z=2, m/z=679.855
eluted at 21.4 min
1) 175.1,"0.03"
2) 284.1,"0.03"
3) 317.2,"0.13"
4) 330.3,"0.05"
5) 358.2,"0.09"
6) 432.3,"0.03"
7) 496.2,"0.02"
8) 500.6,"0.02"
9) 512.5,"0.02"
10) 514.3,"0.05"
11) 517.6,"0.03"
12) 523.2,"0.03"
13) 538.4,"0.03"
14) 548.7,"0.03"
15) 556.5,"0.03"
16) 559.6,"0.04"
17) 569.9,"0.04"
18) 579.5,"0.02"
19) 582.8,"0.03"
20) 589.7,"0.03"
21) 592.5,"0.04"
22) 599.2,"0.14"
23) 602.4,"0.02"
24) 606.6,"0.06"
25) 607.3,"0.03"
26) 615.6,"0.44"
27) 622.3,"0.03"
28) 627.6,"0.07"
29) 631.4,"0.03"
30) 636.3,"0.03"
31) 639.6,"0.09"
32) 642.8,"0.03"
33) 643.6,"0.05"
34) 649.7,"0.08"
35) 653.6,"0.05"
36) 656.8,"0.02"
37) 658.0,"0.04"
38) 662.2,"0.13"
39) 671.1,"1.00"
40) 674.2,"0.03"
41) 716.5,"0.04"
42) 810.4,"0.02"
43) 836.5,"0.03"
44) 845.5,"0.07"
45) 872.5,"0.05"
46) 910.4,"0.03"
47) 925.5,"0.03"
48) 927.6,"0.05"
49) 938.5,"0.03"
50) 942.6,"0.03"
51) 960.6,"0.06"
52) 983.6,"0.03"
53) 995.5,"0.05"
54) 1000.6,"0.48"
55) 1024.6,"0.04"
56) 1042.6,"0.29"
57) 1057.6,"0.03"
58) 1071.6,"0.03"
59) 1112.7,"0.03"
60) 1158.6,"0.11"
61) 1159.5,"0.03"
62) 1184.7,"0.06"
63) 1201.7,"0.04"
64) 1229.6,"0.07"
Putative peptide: ELRDEVGKDAAR (confidence 0.98)
Formula: C55H95N19O21
Calculated mass: 1357.6950 Da
Observed mass: 1357.695 Da
Order not fixed by the main ion series: L2-R3, V6-K8
Fragment annotation: 175.1 y1, 317.2 y3, 432.3 y4, 496.2 b4-H2O, 514.3 b4, 615.6 y11++, 671.1 precursor-H2O++, 716.5 y7, 845.5 y8, 927.6 b8, 942.6 y9-H2O, 960.6 y9, 1024.6 b9-H2O, 1042.6 b9, 1184.7 b11

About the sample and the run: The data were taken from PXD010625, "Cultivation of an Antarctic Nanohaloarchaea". Recorded for this sample: run type: fraction series; organism: Candidatus Nanohaloarchaeum antarcticus with Halorubrum lacusprofundi (enrichment co-culture); material: cells (whole cell protein extract); extract: SDS-PAGE gel slice, in-gel trypsin digest; fraction: gel slice 52-95 kDa. Proteins were proteolysed with trypsin. MS/MS acquired on Orbitrap Fusion Lumos. Low-resolution MS/MS; allow 0.5 m/z on fragment masses.